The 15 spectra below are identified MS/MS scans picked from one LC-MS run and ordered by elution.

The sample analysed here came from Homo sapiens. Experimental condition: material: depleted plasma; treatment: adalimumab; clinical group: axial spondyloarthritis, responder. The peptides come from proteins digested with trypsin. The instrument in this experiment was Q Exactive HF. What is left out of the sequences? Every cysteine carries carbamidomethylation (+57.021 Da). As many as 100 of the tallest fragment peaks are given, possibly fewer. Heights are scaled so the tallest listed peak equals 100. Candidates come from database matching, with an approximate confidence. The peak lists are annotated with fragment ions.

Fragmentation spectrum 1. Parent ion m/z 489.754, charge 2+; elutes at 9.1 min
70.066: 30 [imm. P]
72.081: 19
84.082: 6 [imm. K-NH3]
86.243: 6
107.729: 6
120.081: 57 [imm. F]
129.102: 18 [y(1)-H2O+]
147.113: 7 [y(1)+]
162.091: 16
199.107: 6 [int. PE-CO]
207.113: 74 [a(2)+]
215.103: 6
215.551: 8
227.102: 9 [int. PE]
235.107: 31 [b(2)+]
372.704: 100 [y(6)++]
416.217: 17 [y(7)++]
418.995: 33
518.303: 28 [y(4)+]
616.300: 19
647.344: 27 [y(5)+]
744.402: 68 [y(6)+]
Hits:
- FSPENTRK	confident, 99%

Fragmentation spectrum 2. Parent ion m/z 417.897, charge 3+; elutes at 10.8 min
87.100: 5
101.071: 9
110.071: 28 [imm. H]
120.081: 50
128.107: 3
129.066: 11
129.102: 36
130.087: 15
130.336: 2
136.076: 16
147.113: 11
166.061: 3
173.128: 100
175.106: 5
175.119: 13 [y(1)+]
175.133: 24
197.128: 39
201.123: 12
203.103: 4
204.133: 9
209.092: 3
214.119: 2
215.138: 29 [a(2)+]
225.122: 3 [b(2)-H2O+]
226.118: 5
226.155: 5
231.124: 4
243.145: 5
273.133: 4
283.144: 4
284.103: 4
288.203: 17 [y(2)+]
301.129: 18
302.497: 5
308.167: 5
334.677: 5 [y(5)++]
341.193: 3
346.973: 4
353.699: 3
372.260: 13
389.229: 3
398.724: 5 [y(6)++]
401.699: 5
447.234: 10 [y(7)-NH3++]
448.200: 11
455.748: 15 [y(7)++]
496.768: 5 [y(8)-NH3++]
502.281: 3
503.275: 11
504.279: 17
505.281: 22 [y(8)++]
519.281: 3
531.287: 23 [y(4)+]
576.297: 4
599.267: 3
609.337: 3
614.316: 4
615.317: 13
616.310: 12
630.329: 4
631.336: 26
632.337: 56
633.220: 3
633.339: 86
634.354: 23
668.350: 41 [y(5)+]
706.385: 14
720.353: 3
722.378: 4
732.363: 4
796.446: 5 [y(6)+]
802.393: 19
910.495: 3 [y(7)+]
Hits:
- EIVNKHNELR	confident, 99%

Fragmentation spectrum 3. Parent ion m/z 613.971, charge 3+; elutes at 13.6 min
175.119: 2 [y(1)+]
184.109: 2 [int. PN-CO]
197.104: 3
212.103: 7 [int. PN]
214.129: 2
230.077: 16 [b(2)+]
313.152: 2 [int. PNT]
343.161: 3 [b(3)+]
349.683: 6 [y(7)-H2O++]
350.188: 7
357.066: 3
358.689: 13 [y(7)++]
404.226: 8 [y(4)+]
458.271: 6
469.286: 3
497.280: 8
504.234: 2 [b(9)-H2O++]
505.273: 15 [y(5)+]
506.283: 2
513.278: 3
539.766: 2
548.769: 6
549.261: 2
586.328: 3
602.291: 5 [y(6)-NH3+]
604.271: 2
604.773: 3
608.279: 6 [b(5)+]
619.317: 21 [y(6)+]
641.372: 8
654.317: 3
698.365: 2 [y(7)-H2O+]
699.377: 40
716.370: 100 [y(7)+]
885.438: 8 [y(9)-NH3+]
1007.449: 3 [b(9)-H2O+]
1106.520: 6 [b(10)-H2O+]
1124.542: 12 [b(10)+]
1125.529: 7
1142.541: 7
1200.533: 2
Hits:
- DNLQHKDSSVPNTGTAR	confident, 99%

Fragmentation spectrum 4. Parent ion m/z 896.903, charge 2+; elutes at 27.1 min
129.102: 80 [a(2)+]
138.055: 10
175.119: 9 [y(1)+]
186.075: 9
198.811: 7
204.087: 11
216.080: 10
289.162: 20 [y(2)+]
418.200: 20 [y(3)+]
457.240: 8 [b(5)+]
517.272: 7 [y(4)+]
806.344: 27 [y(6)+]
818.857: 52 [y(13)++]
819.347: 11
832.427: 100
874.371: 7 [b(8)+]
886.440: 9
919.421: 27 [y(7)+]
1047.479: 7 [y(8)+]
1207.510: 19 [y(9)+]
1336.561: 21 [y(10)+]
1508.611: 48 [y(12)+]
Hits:
- GVKGDECQLCEVENR	confident, 99%

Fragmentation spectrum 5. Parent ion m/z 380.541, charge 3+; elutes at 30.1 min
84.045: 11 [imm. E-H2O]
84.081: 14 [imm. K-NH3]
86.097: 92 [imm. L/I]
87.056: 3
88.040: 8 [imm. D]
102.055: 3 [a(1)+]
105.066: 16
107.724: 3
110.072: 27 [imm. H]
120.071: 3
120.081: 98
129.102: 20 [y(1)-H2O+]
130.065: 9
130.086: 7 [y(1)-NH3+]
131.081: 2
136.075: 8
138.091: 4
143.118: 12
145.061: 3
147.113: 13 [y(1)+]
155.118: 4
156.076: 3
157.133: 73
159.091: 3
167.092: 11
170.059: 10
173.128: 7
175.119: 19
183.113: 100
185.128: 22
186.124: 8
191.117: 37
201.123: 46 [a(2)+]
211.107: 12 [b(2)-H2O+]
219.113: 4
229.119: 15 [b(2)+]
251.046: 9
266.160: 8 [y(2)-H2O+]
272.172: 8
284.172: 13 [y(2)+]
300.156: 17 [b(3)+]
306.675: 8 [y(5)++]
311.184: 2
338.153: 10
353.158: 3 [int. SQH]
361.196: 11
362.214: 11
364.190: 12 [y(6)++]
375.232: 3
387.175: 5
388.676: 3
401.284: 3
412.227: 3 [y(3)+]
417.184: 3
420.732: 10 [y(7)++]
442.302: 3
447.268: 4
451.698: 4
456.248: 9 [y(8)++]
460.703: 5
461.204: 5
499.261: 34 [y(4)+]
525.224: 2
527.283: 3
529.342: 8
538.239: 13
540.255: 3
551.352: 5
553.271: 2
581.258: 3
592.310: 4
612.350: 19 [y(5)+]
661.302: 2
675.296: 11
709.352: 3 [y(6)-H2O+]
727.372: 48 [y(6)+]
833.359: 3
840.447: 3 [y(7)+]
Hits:
- EVALDLSQHK	confident, 99%

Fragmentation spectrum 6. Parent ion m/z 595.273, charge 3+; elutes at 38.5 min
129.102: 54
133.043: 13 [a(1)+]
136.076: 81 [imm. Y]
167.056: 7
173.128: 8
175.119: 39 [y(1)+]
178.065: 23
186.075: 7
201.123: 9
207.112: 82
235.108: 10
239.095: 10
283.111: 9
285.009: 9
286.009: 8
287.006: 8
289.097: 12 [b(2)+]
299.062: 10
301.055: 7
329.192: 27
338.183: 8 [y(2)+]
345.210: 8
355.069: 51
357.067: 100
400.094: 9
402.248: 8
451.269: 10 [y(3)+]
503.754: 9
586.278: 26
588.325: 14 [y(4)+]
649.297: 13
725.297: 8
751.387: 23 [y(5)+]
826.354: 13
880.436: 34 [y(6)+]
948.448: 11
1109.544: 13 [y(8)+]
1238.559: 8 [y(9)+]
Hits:
- CQGSLETQEYHLYR	confident, 99%

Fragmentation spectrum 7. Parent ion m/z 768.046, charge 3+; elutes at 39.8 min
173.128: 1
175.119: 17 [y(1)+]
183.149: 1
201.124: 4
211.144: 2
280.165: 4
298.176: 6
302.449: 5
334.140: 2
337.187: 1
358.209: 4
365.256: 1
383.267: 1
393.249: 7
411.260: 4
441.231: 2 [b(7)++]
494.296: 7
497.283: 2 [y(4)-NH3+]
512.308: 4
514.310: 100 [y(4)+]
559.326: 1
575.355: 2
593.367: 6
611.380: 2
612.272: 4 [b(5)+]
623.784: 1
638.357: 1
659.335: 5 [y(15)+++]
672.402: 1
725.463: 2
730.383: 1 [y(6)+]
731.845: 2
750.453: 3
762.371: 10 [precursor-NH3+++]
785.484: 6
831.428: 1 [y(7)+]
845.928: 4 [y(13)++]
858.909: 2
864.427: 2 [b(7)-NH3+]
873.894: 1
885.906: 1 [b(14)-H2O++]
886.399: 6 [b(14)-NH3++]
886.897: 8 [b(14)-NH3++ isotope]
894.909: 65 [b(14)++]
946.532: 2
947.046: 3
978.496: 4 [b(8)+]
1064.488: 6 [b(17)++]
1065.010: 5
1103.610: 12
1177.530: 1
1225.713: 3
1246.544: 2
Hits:
- NPDRELRPWCFTTDPNKR	fairly confident, 90%

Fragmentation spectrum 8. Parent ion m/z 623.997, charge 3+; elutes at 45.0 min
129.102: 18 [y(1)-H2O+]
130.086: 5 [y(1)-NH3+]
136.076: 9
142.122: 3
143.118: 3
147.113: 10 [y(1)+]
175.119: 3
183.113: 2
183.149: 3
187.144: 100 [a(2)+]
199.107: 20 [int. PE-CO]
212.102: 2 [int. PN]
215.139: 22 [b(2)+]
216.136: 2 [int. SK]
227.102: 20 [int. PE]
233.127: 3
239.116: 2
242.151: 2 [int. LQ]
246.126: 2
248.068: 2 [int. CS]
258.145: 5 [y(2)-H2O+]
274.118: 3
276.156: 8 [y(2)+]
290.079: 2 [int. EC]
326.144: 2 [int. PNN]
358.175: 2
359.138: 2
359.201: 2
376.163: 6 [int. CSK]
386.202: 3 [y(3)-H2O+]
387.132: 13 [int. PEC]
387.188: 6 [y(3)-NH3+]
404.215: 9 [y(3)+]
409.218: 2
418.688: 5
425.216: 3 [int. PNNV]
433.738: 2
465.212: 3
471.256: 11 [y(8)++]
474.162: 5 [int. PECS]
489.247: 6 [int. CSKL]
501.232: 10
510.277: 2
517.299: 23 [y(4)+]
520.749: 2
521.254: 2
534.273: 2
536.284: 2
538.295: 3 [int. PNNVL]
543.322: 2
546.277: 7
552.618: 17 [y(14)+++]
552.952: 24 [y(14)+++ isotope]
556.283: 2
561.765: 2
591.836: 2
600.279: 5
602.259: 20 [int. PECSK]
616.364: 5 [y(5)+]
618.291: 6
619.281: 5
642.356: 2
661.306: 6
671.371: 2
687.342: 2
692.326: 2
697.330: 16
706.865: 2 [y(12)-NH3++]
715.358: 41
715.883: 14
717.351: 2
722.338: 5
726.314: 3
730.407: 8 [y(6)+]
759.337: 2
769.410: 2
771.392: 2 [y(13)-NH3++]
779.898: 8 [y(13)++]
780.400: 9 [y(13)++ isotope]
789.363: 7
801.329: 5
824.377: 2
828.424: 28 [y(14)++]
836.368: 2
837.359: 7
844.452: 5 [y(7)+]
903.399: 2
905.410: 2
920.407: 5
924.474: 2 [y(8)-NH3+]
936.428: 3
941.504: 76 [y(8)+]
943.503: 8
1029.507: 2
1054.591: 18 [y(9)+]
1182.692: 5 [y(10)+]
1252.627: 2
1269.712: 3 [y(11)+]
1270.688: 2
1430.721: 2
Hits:
- TLPECSKLPNNVLQEK	confident, 99%

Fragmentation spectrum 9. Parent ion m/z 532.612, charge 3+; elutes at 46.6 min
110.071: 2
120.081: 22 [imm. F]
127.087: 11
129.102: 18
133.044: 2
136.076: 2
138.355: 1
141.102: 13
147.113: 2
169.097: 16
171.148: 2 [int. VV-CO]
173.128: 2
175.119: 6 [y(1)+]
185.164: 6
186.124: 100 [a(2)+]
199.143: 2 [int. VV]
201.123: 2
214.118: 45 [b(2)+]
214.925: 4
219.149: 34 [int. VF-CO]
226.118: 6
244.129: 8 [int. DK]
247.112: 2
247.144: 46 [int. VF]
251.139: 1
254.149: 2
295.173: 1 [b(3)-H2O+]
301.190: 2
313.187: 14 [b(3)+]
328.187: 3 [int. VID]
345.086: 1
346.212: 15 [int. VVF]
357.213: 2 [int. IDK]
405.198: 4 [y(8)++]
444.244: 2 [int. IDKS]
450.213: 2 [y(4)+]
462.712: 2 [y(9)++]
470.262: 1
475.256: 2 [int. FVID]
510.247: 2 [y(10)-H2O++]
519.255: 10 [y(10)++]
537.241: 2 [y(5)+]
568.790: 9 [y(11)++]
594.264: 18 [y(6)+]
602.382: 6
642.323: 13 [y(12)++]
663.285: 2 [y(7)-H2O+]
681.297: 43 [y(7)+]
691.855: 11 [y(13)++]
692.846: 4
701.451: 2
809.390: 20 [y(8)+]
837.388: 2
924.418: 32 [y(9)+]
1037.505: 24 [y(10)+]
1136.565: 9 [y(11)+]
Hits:
- NVVFVIDKSGSMSGR	confident, 99%

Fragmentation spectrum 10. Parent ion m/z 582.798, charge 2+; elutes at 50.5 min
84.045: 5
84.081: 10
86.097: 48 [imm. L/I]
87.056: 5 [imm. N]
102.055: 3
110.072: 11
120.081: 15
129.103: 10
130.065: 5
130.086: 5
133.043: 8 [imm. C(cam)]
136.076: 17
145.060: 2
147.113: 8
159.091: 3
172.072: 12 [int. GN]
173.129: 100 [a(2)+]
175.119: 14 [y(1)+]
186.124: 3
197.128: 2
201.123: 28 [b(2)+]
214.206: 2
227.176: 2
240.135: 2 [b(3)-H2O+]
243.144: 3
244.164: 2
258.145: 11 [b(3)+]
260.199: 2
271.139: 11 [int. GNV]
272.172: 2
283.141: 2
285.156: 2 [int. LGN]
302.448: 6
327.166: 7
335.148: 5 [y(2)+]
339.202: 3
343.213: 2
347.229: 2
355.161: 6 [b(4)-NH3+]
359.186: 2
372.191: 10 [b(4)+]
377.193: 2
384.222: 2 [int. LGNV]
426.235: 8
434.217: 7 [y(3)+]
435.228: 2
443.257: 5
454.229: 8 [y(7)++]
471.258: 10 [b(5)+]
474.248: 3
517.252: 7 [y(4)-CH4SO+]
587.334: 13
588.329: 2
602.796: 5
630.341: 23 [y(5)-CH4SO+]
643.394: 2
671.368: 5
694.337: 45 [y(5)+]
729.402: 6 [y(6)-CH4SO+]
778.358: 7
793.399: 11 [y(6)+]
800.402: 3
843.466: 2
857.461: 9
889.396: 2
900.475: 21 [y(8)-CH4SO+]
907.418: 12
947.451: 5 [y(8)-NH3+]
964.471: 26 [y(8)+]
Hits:
- SLGNVIM[Oxidation]VCR	confident, 99%

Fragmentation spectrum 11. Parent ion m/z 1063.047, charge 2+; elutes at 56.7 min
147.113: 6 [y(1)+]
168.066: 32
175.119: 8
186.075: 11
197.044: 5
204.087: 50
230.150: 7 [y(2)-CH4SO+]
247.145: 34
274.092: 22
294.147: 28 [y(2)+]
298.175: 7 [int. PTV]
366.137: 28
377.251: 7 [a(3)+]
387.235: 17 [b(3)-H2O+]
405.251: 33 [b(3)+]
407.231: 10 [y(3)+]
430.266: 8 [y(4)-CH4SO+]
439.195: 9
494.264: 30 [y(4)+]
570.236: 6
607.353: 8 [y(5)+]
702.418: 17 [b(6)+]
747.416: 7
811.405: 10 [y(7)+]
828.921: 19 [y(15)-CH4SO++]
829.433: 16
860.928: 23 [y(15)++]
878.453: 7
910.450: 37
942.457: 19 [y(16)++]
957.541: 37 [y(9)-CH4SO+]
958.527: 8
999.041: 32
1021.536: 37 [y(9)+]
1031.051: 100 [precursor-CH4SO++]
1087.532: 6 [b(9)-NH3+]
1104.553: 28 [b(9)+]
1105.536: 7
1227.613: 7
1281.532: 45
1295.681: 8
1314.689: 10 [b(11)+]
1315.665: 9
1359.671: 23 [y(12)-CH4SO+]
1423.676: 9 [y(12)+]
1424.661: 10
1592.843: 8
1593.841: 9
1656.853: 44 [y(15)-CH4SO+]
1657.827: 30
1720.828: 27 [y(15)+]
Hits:
- KIYPTVNCQPLGM[Oxidation]ISLM[Oxidation]K	confident, 99%

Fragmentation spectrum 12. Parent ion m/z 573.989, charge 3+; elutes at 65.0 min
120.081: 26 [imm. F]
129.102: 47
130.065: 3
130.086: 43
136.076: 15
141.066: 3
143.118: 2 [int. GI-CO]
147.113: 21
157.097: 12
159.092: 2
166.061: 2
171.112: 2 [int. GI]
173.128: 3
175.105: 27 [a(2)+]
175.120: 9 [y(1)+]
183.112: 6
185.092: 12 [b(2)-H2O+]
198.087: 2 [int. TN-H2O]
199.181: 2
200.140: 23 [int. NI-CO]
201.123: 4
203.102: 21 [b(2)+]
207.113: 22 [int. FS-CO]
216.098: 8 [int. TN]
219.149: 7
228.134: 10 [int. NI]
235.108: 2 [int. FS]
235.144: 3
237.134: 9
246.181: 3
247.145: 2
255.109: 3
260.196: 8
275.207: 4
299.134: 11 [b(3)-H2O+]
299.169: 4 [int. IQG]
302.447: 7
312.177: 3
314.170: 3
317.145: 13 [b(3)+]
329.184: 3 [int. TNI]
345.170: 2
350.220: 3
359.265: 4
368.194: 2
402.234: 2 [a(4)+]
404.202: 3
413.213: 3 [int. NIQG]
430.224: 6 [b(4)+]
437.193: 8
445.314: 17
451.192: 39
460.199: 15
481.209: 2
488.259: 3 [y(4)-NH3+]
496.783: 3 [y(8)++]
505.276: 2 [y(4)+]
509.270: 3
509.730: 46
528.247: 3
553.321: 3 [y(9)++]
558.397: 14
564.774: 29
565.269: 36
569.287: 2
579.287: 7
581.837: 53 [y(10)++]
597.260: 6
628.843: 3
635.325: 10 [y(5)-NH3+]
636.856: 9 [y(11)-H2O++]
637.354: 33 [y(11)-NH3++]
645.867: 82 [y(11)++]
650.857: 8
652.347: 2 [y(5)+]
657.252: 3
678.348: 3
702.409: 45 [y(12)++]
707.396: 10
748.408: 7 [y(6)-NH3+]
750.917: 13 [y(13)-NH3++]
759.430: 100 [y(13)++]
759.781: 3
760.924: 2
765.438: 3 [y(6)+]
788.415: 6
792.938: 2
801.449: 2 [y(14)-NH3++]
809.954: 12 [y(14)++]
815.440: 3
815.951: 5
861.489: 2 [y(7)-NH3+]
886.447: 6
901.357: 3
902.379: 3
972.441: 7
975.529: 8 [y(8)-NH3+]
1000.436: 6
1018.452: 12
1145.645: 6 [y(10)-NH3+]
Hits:
- TTNIQGINLLFSSRR	confident, 99%

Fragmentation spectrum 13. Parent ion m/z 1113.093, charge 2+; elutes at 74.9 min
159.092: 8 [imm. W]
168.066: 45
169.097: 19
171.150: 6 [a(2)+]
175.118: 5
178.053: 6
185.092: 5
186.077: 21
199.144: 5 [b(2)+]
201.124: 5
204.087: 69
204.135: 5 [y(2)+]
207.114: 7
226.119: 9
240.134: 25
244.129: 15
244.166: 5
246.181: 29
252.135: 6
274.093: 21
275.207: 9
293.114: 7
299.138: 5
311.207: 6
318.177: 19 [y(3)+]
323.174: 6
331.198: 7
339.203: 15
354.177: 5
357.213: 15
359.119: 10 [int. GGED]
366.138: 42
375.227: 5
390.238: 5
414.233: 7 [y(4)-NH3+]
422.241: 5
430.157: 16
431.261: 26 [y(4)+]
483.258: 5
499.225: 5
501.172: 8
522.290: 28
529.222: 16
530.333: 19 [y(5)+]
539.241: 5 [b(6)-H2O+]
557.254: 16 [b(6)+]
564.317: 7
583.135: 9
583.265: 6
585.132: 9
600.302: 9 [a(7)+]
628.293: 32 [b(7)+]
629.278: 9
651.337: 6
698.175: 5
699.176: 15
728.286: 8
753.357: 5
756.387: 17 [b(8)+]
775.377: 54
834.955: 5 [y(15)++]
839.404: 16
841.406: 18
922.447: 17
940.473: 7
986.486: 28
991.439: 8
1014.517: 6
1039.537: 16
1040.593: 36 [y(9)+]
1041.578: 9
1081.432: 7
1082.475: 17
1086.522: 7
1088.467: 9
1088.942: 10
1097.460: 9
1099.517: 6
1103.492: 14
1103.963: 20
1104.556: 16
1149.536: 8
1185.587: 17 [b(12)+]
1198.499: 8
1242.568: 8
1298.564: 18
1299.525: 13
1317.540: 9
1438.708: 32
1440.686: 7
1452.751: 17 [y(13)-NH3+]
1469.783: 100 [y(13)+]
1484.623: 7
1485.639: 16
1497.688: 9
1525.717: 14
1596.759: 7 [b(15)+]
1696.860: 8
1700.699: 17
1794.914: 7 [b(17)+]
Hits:
- VVGGEDAKPGQFPWQVVLNGK	confident, 99%

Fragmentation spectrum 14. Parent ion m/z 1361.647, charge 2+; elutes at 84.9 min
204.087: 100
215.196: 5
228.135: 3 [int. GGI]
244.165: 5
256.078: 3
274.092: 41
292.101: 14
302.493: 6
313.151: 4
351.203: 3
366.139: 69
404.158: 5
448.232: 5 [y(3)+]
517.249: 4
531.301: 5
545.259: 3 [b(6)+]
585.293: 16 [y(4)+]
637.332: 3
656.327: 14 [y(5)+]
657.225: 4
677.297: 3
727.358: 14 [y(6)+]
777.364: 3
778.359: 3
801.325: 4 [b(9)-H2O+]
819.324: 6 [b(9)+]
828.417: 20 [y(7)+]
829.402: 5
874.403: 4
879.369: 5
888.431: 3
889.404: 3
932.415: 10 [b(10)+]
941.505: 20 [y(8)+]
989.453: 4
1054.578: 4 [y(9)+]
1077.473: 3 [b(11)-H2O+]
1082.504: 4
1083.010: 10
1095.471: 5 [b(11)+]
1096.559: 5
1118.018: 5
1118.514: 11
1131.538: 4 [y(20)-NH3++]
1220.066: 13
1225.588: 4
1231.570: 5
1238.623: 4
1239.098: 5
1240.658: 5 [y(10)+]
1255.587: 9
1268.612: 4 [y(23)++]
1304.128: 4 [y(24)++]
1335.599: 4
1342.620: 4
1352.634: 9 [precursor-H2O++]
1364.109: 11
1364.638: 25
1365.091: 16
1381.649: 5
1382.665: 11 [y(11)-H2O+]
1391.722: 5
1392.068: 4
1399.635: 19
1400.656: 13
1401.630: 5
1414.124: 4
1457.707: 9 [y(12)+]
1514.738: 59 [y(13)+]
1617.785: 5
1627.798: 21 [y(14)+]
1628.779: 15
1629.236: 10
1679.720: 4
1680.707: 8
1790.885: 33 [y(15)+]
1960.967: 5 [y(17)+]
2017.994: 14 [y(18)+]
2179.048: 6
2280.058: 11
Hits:
- DASGITCGGIYIGGCWILTAAHCLR	confident, 99%

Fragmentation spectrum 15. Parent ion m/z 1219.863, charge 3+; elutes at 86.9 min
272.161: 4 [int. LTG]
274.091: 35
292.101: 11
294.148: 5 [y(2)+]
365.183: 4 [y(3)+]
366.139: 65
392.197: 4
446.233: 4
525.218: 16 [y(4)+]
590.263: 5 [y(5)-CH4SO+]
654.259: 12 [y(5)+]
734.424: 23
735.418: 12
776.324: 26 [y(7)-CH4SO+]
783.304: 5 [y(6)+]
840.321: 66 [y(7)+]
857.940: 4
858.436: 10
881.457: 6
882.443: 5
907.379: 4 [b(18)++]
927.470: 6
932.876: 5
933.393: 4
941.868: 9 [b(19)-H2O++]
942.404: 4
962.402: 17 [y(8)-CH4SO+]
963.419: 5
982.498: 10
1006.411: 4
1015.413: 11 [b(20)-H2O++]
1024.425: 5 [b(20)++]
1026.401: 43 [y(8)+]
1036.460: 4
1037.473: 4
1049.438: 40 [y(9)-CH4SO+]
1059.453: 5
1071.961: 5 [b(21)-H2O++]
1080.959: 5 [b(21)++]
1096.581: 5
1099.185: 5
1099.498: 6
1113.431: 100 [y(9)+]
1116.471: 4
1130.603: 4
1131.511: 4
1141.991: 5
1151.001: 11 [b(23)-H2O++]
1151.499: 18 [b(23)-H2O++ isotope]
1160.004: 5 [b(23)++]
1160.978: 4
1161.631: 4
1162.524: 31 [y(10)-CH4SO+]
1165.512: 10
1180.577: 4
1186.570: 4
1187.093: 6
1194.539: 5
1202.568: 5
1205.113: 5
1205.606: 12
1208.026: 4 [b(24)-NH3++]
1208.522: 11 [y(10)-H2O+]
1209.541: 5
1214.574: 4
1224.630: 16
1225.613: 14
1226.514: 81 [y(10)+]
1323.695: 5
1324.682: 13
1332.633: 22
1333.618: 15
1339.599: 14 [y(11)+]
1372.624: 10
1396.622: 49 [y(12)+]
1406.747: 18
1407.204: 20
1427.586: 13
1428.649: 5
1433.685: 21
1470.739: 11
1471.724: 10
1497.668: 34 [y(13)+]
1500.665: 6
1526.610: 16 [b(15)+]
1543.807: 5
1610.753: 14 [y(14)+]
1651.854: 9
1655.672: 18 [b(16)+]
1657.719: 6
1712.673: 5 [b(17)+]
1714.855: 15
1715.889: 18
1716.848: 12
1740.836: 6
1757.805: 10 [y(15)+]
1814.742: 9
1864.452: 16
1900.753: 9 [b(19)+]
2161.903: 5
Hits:
- DSCQGDSGGPHVTEVEGTSFLTGIISWGEECAM[Oxidation]K	confident, 99%